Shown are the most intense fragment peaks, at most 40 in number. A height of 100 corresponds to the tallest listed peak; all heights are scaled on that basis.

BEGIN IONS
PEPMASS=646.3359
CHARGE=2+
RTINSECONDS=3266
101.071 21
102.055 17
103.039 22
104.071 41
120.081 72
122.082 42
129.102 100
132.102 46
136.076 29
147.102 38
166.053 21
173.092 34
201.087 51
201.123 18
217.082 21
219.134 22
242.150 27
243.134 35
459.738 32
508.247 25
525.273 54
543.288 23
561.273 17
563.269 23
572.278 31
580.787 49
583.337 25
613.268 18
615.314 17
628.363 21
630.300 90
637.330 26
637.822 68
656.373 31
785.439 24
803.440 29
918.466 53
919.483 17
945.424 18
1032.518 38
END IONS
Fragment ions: 132.10 -> y1, 543.29 -> b4, 656.37 -> b5, 803.44 -> b6, 918.47 -> b7, 459.74 -> b7++, 1032.52 -> b8, 580.79 -> b9++, 242.15 -> y2-H2O, 243.13 -> y2-NH3, 525.27 -> b4-H2O, 508.25 -> b8-NH3++, 572.28 -> b9-NH3++, 637.33 -> prec-H2O++, 637.82 -> prec-NH3++, 101.07 -> immonium Q, 102.06 -> immonium E, 120.08 -> immonium F
Peptide call: REKEIFDNQL [confident, 99%]
Mods: none
Molecular formula: C56H90N16O19
Cleavages seen: 6 of 9
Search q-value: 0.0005
Protein match: PWWP domain-containing DNA repair factor 3A (PWWP3A, Q2TAK8)
Protein positions: 692-701
Organism: Homo sapiens
Neutral mass: 1290.657 Da
Order taken from the database: R1-E4

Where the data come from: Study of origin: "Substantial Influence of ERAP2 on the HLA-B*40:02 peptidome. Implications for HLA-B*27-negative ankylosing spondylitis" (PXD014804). The sample analysed here came from Homo sapiens. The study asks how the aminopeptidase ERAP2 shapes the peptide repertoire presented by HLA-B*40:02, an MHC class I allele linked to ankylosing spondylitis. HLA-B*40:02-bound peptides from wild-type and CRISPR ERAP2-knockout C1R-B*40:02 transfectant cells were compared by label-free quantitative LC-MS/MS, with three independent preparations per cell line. Conditions of this sample: strain: HMy2.C1R transfected with HLA-B*40:02; material: B lymphoblastoid cells; extract: HLA class I-bound peptides (W6/32 immunoaffinity, acid elution). Protease digestion: not performed. Instrument = Q Exactive; fragmentation = HCD.